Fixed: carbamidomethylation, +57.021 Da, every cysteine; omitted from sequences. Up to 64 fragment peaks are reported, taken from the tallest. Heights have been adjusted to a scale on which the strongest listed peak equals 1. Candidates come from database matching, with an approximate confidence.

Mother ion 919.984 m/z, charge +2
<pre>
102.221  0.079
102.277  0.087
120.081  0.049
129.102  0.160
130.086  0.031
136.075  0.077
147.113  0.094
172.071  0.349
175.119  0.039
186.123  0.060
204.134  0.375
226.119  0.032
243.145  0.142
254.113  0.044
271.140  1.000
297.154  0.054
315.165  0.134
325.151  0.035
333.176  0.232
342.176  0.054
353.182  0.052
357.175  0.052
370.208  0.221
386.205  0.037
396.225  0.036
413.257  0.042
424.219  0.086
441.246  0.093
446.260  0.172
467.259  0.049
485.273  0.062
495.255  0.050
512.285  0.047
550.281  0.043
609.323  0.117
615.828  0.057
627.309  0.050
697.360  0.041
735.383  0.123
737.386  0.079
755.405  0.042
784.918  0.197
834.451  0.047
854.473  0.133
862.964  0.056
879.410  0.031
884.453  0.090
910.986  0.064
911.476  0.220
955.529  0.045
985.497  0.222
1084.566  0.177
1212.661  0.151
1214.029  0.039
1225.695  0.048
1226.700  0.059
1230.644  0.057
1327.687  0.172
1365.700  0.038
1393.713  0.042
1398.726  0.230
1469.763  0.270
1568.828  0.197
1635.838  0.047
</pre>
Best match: NGVVAADKVTFQYLEGK - high
Theoretical neutral mass: 1837.9574 Da; Intensity explained: 89%; Backbone bonds with an ion: 16 of 16; Source protein: Aconitase/3-isopropylmalate dehydratase large subunit alpha/beta/alpha domain-containing protein (AXG93_1783s1150, A0A176VF13); Taxon: Marchantia polymorpha; Observed mass: 1837.953 Da; Residues the ladder does not order: none
Identified fragments: 120.081 imm F; 129.102 y1-H2O; 130.086 y1-NH3; 136.075 imm Y; 147.113 y1; 172.071 b2; 186.123 y2-H2O; 204.134 y2; 243.145 a3; 254.113 b3-NH3; 271.140 b3; 315.165 y3-H2O; 333.176 y3; 353.182 b4-NH3; 357.175 internal VAAD; 370.208 b4; 386.205 internal AADK; 424.219 b5-NH3; 441.246 b5; 446.260 y4; 495.255 b6-NH3; 512.285 b6; 609.323 y5; 615.828 b12^2; 627.309 b7; 697.360 b13^2; 735.383 y13^2; 737.386 y6; 755.405 b8; 784.918 y14^2; 834.451 y15^2; 854.473 b9; 862.964 y16^2; 884.453 y7; 910.986 p-H2O^2; 911.476 p-NH3^2; 955.529 b10; 985.497 y8; 1084.566 y9; 1212.661 y10; 1230.644 b12; 1327.687 y11; 1393.713 b13; 1398.726 y12; 1469.763 y13; 1568.828 y14; 1635.838 b15

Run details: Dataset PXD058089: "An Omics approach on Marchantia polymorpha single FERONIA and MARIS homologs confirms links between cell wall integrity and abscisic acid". Taxonomy: Marchantia polymorpha. Recorded for this sample: run type: fraction series; material: thallus with rhizoids; pooled conditions: Tak-1, Tak-2, Mpfer-1, Mpmri-1; extract: strong cation exchange fractionation; fraction: SCX fraction 8. Enzymatic digestion was performed using trypsin. Recorded with HCD fragmentation (instrument: Q Exactive Plus).